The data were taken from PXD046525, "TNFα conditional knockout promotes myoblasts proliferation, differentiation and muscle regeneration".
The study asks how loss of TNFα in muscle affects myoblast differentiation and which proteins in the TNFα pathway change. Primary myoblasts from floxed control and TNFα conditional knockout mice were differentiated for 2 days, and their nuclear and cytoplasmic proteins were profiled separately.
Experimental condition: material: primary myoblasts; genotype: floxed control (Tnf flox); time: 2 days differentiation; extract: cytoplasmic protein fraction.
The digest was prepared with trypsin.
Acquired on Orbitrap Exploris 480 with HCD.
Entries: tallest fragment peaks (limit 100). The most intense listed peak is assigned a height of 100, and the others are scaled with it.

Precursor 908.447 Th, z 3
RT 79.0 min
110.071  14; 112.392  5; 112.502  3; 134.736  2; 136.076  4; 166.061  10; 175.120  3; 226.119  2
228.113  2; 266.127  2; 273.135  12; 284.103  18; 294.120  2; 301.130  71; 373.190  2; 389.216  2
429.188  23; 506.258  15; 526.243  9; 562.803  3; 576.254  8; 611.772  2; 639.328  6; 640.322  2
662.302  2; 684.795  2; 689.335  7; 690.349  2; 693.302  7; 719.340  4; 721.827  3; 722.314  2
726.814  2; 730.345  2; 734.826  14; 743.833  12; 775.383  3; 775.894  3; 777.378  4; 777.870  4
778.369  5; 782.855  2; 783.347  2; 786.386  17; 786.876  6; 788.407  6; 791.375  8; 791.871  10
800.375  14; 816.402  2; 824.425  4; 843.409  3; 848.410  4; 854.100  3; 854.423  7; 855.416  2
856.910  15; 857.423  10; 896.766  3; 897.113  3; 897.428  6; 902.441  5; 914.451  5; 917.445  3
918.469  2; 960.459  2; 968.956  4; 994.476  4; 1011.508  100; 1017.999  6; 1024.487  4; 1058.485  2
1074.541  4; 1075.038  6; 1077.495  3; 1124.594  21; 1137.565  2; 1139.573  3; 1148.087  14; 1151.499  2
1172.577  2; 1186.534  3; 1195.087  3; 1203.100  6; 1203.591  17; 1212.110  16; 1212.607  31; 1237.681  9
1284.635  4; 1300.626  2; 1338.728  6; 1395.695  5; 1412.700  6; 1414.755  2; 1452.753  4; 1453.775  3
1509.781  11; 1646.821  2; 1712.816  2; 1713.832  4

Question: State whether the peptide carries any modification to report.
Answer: Affirmative: carbamidomethylation on C8.

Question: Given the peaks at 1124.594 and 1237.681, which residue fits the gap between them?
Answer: Spacing 113.087 -> leucine or isoleucine (L/I), residue mass 113.084.

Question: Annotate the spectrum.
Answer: 175.12 [y(1)]; 526.24 [y(4)]; 639.33 [y(5)]; 786.39 [y(6)]; 914.45 [y(7)]; 1011.51 [y(8)]; 506.26 [y(8)++]; 1124.59 [y(9)]; 562.80 [y(9)++]; 1237.68 [y(10)]; 1338.73 [y(11)]; 1452.75 [y(12)]; 1509.78 [y(13)]; 1646.82 [y(14)]; 1018.00 [y(17)++]; 1074.54 [y(18)++]; 1148.09 [y(19)++]; 1212.11 [y(20)++]; 301.13 [b(2)]; 429.19 [b(3)]; 576.25 [b(4)]; 689.34 [b(5)]; 788.41 [b(6)]; 917.45 [b(7)]; 1077.50 [b(8)]; 693.30 [b(11)++]; 743.83 [b(12)++]; 800.38 [b(13)++]; 1712.82 [b(14)]; 856.91 [b(14)++]; 897.43 [y(7)-NH3]; 994.48 [y(8)-NH3]; 1139.57 [y(19)-NH3++]; 1203.10 [y(20)-H2O++]; 1203.59 [y(20)-NH3++]; 684.80 [b(11)-NH3++]; 734.83 [b(12)-H2O++]; 791.38 [b(13)-H2O++]; 791.87 [b(13)-NH3++]; 848.41 [b(14)-NH3++]; 960.46 [b(16)-H2O++]; 273.14 [a(2)]; 902.44 [precursor-H2O+++]; 226.12 [int PQ]; 266.13 [int HQ]; 373.19 [int PQF]; 389.22 [int QFI]; 110.07 [imm(H)]; 136.08 [imm(Y)]; 1075.04 [y(18)++ isotope]; 1212.61 [y(20)++ isotope]; 1713.83 [b(14) isotope]

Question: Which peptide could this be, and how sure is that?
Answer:
  YHQFIVEC[Carbamidomethyl]HGNTLLPQFLGMYR (99%)

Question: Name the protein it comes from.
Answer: Phosphatidylinositol 5-phosphate 4-kinase type-2 beta (Pip4k2b, Q80XI4), residues 167 to 188.

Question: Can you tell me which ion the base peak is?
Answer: m/z 1011.508, ion y(8), the last 8 residues (PQFLGMYR), charge 1+.

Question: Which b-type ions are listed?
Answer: b2, b3, b4, b5, b6, b7, b8, b11, b12, b13 and b14.